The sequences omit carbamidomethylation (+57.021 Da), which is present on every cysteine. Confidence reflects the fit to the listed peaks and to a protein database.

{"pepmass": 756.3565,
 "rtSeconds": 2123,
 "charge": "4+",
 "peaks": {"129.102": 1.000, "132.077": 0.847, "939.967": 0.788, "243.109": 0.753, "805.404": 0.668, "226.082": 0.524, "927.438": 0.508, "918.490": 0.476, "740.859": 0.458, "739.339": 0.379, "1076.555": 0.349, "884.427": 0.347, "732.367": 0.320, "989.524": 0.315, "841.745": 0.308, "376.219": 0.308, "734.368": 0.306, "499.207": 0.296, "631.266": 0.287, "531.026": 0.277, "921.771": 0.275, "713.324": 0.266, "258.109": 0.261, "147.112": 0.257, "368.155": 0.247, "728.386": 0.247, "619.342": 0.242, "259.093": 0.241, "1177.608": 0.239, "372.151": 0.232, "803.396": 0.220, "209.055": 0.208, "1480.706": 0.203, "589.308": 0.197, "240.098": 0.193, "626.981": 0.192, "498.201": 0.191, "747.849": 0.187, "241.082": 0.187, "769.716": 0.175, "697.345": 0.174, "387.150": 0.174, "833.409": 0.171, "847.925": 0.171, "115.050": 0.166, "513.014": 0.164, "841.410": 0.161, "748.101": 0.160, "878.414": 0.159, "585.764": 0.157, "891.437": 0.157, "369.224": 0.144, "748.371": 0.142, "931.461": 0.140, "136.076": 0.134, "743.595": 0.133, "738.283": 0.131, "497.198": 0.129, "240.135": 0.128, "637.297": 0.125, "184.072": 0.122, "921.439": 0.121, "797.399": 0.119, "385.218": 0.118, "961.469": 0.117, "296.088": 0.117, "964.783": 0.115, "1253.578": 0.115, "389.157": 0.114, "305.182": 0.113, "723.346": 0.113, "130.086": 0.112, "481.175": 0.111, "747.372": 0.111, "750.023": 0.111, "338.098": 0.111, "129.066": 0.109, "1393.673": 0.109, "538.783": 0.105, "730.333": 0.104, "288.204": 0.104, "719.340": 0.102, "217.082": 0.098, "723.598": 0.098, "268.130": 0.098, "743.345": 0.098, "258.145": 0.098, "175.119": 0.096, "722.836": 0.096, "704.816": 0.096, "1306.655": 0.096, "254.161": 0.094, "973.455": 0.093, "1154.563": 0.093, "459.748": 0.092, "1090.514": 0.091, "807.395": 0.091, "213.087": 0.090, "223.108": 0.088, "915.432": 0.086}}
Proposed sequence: NQEENTGNEKPSTISSETSALADKDASAK
Reliability: high, 99%
Modifications: none
Chemical formula: C121H200N36O54
Theoretical neutral mass: 3021.4011 Da
Explained intensity: 57%
From protein: Low-temperature-induced 65 kDa protein (PM39, K7LDT9)
Measured neutral mass: 3021.397 Da
Peak identities: y1-H2O at 129.102, y19^2+ at 939.967, b2 at 243.109, y8 at 805.404, b2-NH3 at 226.082, y27^3+ at 927.438, y9 at 918.490, y15^2+ at 740.859, y11 at 1076.555, y26^3+ at 884.427, y10 at 989.524, y25^3+ isotope at 841.745, y4 at 376.219, y7 at 734.368, QE internal at 258.109, y1 at 147.112, y6 at 619.342, EE internal at 259.093, y12 at 1177.608, b3 at 372.151, y24^3+ at 803.396, y15 at 1480.706, y12^2+ at 589.308, QE-H2O internal at 240.098, y19^3+ at 626.981, EE-H2O internal at 241.082, y23^3+ at 769.716, y14^2+ at 697.345, QEE internal at 387.150, y17^2+ at 847.925, y25^3+ at 841.410, y18^2+ at 891.437, y19-NH3^2+ at 931.461, EK-H2O internal at 240.135, y16^2+ at 797.399, y3 at 305.182, y1-NH3 at 130.086, y14 at 1393.673, y11^2+ at 538.783, SE internal at 217.082, EK internal at 258.145, y13 at 1306.655, y9^2+ at 459.748

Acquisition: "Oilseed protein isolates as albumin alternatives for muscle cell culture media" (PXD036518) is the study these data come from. The proteins were cleaved with trypsin. The peptide ions were fragmented by HCD; the mass spectrometer was Orbitrap Exploris 480.